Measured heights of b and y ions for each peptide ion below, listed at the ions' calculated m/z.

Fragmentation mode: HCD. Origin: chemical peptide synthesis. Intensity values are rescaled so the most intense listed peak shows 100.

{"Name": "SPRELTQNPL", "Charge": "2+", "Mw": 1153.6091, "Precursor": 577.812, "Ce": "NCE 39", "Mz": [132.102, 185.092, 229.155, 341.193, 343.198, 470.236, 512.265, 583.320, 684.367, 812.426, 926.469], "y": [2, 2, 100, 4, 3, 6, 1, 11, 13, 29, 54], "ann": ["y1", "b2", "y2", "b3", "y3", "b4", "b9²⁺", "b5", "b6", "b7", "b8"]}

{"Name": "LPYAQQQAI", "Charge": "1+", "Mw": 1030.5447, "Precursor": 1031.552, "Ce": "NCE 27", "Mz": [132.102, 203.139, 211.144, 331.198, 374.207, 445.245, 459.256, 573.303, 587.315, 658.352, 701.362, 821.415, 829.420, 900.457, 918.468], "y": [2, 4, 11, 8, 15, 27, 16, 75, 17, 13, 93, 6, 89, 100, 45], "ann": ["y1", "y2", "b2", "y3", "b3", "b4", "y4", "b5", "y5", "y6", "b6", "y7", "b7", "b8", "y8"]}

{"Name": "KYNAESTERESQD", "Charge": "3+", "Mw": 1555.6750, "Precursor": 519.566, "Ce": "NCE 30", "Mz": [134.045, 136.074, 292.166, 303.648, 406.208, 477.246, 540.259, 604.781, 606.288, 634.279, 648.297, 693.320, 712.326, 763.322, 864.369, 951.401], "y": [98, 9, 10, 10, 17, 76, 15, 37, 51, 29, 100, 23, 87, 17, 14, 18], "ann": ["y1", "imm(Y)", "b2", "b5²⁺", "b3", "b4", "b9²⁺", "b10²⁺", "b5", "y5", "b11²⁺", "b6", "b12²⁺", "y6", "y7", "y8"]}

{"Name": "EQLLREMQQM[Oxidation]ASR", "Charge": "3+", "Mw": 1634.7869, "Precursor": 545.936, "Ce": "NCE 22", "Mz": [175.119, 240.615, 258.108, 262.151, 304.645, 333.188, 368.674, 371.193, 434.194, 450.734, 480.223, 498.716, 514.763, 576.766, 608.282, 633.308, 689.850, 736.341, 753.879, 867.381, 900.461], "y": [3, 2, 15, 7, 12, 24, 10, 3, 5, 1, 29, 3, 2, 74, 51, 64, 100, 22, 2, 3, 2], "ann": ["y1", "y4²⁺", "b2", "y2", "y5²⁺", "y3", "y6²⁺", "b3", "y7²⁺", "b7²⁺", "y4", "y8²⁺", "b8²⁺", "y9²⁺", "y5", "y10²⁺", "y11²⁺", "y6", "y12²⁺", "y7", "b7"]}

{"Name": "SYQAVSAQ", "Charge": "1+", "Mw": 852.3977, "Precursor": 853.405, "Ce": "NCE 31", "Mz": [147.076, 218.114, 251.103, 305.146, 379.161, 404.214, 450.198, 549.267], "y": [16, 15, 12, 10, 59, 9, 100, 14], "ann": ["y1", "y2", "b2", "y3", "b3", "y4", "b4", "b5"]}

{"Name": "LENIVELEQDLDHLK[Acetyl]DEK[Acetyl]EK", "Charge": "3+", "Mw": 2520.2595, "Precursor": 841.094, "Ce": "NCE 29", "Mz": [147.113, 243.134, 276.155, 357.177, 446.261, 470.261, 569.329, 575.304, 669.849, 690.330, 698.372, 727.362, 791.391, 855.913, 860.436, 912.455, 973.520, 976.976, 1026.510, 1083.052, 1110.579, 1140.074, 1225.606, 1338.690, 1453.717], "y": [3, 40, 7, 72, 8, 19, 4, 17, 3, 10, 2, 3, 8, 24, 10, 38, 9, 78, 100, 14, 12, 23, 10, 7, 3], "ann": ["y1", "b2", "y2", "b3", "y3", "b4", "b5", "y4", "y10²⁺", "y5", "b6", "y11²⁺", "y12²⁺", "y13²⁺", "y6", "y14²⁺", "y7", "y15²⁺", "y16²⁺", "y17²⁺", "y8", "y18²⁺", "y9", "y10", "y11"]}

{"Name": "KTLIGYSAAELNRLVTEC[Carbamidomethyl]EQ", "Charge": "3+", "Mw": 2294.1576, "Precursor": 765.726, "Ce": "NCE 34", "Mz": [147.076, 230.150, 276.119, 343.234, 436.150, 456.318, 513.340, 666.240, 676.403, 709.394, 763.435, 765.936, 815.470, 834.472, 865.994, 905.509, 930.515, 1010.530, 1034.552, 1075.052], "y": [100, 6, 4, 6, 15, 9, 2, 3, 2, 12, 2, 18, 17, 6, 6, 3, 6, 3, 3, 3], "ann": ["y1", "b2", "y2", "b3", "y3", "b4", "b5", "y5", "b6", "b13²⁺", "b7", "b14²⁺", "b15²⁺", "b8", "b16²⁺", "b9", "b17²⁺", "b18²⁺", "b10", "b19²⁺"]}

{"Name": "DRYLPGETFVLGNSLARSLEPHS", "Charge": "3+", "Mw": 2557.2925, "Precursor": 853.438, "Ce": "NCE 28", "Mz": [106.050, 243.109, 272.135, 340.162, 466.727, 469.204, 540.261, 548.283, 582.288, 589.796, 605.812, 634.323, 646.338, 669.320, 674.848, 690.865, 731.870, 775.386, 813.934, 825.421, 831.400, 867.446, 896.458, 932.447, 945.497, 989.013, 1006.016, 1009.543, 1045.555, 1079.516, 1096.575, 1110.076, 1158.603, 1178.584, 1210.617, 1267.639, 1380.723], "y": [1, 9, 2, 65, 2, 3, 5, 6, 1, 8, 1, 4, 3, 2, 3, 3, 2, 2, 2, 13, 3, 2, 3, 5, 4, 3, 4, 2, 9, 5, 6, 100, 7, 5, 2, 5, 2], "ann": ["y1", "y2", "b2", "y3", "b8²⁺", "y4", "b9²⁺", "b4", "y5", "b10²⁺", "y11²⁺", "y12²⁺", "b11²⁺", "y6", "b12²⁺", "y13²⁺", "b13²⁺", "b14²⁺", "y15²⁺", "y7", "b7", "b16²⁺", "y8", "b8", "b17²⁺", "b18²⁺", "y19²⁺", "y9", "b19²⁺", "b9", "y10", "b20²⁺", "b21²⁺", "b10", "y11", "y12", "y13"]}

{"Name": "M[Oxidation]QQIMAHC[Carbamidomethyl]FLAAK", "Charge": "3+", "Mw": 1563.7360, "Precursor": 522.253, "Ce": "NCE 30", "Mz": [147.113, 218.150, 276.101, 289.187, 355.189, 402.271, 404.160, 423.718, 459.237, 508.709, 517.244, 524.757, 549.340, 581.299, 582.243, 645.328, 648.284, 709.370, 719.321, 846.429, 917.466, 1048.507], "y": [50, 30, 23, 22, 3, 15, 20, 64, 46, 10, 10, 79, 18, 100, 16, 51, 5, 71, 5, 30, 25, 24], "ann": ["y1", "y2", "b2", "y3", "y6²⁺", "y4", "b3", "y7²⁺", "y8²⁺", "b8²⁺", "b4", "y9²⁺", "y5", "y10²⁺", "b9²⁺", "y11²⁺", "b5", "y6", "b6", "y7", "y8", "y9"]}

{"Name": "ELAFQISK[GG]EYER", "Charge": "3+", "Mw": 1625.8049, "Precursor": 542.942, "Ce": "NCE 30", "Mz": [175.119, 234.116, 243.134, 304.162, 314.171, 419.706, 463.222, 467.225, 519.764, 583.794, 589.298, 596.267, 657.328, 692.846, 702.382, 838.405, 925.437, 1038.521, 1166.580], "y": [24, 2, 20, 19, 5, 32, 85, 62, 46, 22, 4, 96, 48, 29, 1, 27, 100, 56, 10], "ann": ["y1", "y3²⁺", "b2", "y2", "b3", "y5²⁺", "y6²⁺", "y3", "y7²⁺", "y8²⁺", "b5", "y4", "y9²⁺", "y10²⁺", "b6", "y5", "y6", "y7", "y8"]}

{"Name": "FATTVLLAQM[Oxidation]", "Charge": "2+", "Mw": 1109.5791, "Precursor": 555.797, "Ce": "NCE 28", "Mz": [166.053, 219.113, 294.112, 320.160, 365.149, 421.208, 478.233, 520.277, 591.317, 633.361, 690.385, 746.445, 791.433, 817.482, 892.481], "y": [100, 14, 29, 5, 43, 2, 24, 6, 16, 7, 2, 4, 2, 2, 1], "ann": ["y1", "b2", "y2", "b3", "y3", "b4", "y4", "b5", "y5", "b6", "y6", "b7", "y7", "b8", "y8"]}

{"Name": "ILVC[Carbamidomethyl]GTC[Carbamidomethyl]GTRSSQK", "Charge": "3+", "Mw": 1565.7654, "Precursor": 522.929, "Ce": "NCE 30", "Mz": [147.113, 227.175, 326.244, 462.222, 512.746, 541.256, 605.337, 621.272, 670.806, 727.348, 763.406, 923.436, 1024.484, 1081.505, 1241.536], "y": [5, 33, 3, 2, 3, 24, 1, 82, 100, 23, 4, 4, 1, 7, 1], "ann": ["y1", "b2", "b3", "y8²⁺", "y9²⁺", "y10²⁺", "y5", "y11²⁺", "y12²⁺", "y13²⁺", "y7", "y8", "y9", "y10", "y11"]}